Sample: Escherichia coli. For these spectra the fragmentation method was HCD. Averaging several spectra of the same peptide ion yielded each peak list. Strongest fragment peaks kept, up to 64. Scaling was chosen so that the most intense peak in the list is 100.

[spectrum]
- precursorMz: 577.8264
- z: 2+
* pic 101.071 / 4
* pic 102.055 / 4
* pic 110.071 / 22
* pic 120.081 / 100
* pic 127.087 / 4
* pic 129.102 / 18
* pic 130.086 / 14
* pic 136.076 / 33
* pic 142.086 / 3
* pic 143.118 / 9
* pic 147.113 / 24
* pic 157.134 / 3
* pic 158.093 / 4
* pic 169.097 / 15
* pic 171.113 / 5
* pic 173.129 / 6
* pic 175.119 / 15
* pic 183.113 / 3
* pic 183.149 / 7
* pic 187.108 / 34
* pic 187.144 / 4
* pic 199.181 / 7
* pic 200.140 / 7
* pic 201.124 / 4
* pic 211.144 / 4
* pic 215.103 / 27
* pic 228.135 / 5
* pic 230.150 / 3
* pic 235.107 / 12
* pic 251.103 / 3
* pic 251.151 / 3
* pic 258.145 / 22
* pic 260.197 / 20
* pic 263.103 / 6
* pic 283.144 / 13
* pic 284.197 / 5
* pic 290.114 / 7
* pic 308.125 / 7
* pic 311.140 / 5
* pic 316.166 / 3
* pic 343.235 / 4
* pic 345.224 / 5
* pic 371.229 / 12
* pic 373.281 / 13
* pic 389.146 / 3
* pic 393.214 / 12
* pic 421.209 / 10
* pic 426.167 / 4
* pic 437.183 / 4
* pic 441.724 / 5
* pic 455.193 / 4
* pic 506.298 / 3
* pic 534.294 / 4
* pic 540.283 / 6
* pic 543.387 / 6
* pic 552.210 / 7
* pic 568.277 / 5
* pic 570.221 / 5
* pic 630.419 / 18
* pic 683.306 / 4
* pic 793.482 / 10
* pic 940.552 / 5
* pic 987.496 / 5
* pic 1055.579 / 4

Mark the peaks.
120.081: imm. F, 129.102: y1-H2O+, 130.086: y1-NH3+, 136.076: imm. Y, 143.118: internal GI-CO, 147.113: y1+, 171.113: internal GI, 187.108: a2+, 215.103: b2+, 235.107: internal DF-CO, 251.103: internal YS, 258.145: internal SGI, 260.197: y2+, 263.103: internal DF, 283.144: internal FY-CO, 284.197: internal GII, 290.114: internal YSG-H2O, 308.125: internal YSG, 311.140: internal FY, 371.229: internal SGII, 373.281: y3+, 421.209: internal YSGI, 426.167: internal DFY, 455.193: internal FYSG, 543.387: y5+, 630.419: y6+, 793.482: y7+, 940.552: y8+, 1055.579: y9+

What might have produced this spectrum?
VDFYSGIILK
Confidence: 0.99